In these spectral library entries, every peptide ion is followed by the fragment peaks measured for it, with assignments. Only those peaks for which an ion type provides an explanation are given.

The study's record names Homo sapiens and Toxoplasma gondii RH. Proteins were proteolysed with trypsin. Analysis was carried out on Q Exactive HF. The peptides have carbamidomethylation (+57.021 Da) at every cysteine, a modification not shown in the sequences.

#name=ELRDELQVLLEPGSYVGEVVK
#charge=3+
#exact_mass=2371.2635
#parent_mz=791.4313
mass         height       Ion
--------------------------------------
405.175      18           int(PGSY)
433.721      16           b7-H2O++
442.728      66           b7++
483.258      21           b8-H2O++
492.263      86           b8++
504.247      29           int(PGSYV)
517.782      91           y10++
531.315      82           y5
548.801      12           b9++
625.295      26           b5-H2O
630.386      53           y6
643.307      32           b5
738.375      26           b6-H2O
756.392      93           b6
880.479      88           y8
884.448      498          b7
937.499      198          y9
955.523      175          a8
966.500      37           b8-NH3
983.517      647          b8
1016.540     51           y10-H2O
1034.553     1000         y10
1068.609     96           a9
1096.603     478          b9
1145.586     130          y11-H2O
1163.593     158          y11
1209.685     146          b10
1276.680     119          y12
1310.730     149          a11
1338.738     359          b11
END
Probability: 99%